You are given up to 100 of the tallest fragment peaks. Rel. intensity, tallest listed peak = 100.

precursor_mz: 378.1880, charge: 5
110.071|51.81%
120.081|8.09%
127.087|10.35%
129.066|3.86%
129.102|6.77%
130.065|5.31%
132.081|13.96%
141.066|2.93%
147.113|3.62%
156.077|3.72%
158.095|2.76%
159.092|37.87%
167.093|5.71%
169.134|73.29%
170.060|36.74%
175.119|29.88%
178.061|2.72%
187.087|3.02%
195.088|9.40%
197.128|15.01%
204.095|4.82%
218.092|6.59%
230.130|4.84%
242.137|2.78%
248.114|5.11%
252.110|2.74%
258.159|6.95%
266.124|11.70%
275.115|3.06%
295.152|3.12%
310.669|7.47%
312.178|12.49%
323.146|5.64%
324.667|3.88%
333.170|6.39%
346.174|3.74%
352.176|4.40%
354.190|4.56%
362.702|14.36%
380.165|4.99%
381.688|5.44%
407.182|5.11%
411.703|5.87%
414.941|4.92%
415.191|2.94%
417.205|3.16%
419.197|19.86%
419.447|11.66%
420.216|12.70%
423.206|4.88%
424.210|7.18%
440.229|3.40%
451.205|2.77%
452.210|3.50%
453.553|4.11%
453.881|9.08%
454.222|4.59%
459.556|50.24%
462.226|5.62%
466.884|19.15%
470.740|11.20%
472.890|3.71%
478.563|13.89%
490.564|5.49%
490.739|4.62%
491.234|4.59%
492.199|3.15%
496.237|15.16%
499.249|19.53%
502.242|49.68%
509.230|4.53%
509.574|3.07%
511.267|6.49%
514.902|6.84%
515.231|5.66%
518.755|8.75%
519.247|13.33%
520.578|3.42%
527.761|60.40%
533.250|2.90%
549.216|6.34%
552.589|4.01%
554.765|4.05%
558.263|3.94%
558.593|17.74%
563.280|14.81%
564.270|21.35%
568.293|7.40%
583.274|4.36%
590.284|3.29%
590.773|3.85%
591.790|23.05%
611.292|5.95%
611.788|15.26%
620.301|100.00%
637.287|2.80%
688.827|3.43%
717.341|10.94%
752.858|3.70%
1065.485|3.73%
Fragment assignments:
620.301	y13²⁺
169.134	a2
527.761	y10²⁺
110.071	imm. H
459.556	b15³⁺
502.242	y16³⁺
159.092	imm. W
175.119	y1
591.790	y12²⁺
564.270	y17³⁺
499.249	y9²⁺
611.788	y13-NH3²⁺
197.128	b2
563.280	y11²⁺
362.702	y6²⁺
478.563	y15³⁺
519.247	y10-NH3²⁺
420.216	y7²⁺
312.178	y2
266.124	internal QH
470.740	y8²⁺
717.341	y15²⁺
195.088	internal GH
518.755	y10-H2O²⁺
568.293	y5
511.267	b5
333.170	y9³⁺
611.292	y13-H2O²⁺
411.703	y7-NH3²⁺
167.093	internal GH-CO
323.146	internal AGHG
462.226	y8-NH3²⁺
381.688	b8²⁺
423.206	y3-NH3
490.739	y9-NH3²⁺
354.190	y6-NH3²⁺
352.176	y10³⁺
583.274	y12-NH3²⁺
554.765	y11-NH3²⁺
324.667	b6²⁺
129.066	internal AG
752.858	y16²⁺
688.827	b15²⁺
417.205	b9²⁺
295.152	y2-NH3
242.137	y6³⁺
158.095	y1-NH3
252.110	internal GHG
Best hit: PVWAGHGGAGGTDRGAQHR
Probability: 99%
Elemental formula: C79H119N31O24
Monoisotopic mass: 1885.9044 Da
Mass error: -0.4 ppm
Observed mass: 1885.904 Da

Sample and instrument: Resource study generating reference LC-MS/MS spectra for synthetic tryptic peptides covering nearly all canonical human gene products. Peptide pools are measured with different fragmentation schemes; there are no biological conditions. Sample details: run type: standard. The spectra were recorded with HCD fragmentation. Material: synthetic peptides.